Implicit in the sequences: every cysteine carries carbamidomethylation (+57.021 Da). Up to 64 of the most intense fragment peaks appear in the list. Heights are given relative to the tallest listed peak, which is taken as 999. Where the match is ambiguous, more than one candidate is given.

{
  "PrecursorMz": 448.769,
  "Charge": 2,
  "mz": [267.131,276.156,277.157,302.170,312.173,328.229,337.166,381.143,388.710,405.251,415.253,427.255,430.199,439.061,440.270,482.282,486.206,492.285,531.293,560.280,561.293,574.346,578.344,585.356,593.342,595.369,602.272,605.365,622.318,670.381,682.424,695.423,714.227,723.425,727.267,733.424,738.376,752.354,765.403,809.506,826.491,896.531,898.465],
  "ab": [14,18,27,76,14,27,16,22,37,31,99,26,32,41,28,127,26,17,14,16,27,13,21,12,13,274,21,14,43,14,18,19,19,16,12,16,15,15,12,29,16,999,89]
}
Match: SK[+86.0368]LAVHR (high, 90%)
Mods: hydroxyisobutyrylation on K2; Elemental formula: C39H69N13O11; From protein: Unconventional myosin-VI (Myo6, Q64331); Position in protein: 563-569; Organism: Mus musculus; Observed mass: 895.523 Da; Order not shown by the fragments: A4-V5, H6-R7
Fragment matches:
312.173: y2
482.282: y4
595.369: y5
809.506: y6
405.251: y6 2+
302.170: b2
415.253: b3
585.356: b5
578.344: y5-NH3
896.531: prec

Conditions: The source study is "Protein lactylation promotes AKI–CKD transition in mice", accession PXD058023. Taxon: Mus musculus. Conditions of this sample: material: kidney. The digestion used trypsin. Acquisition instrument: timsTOF Pro. Fragment peaks have been charge-reduced to 1+ wherever their charge could be determined.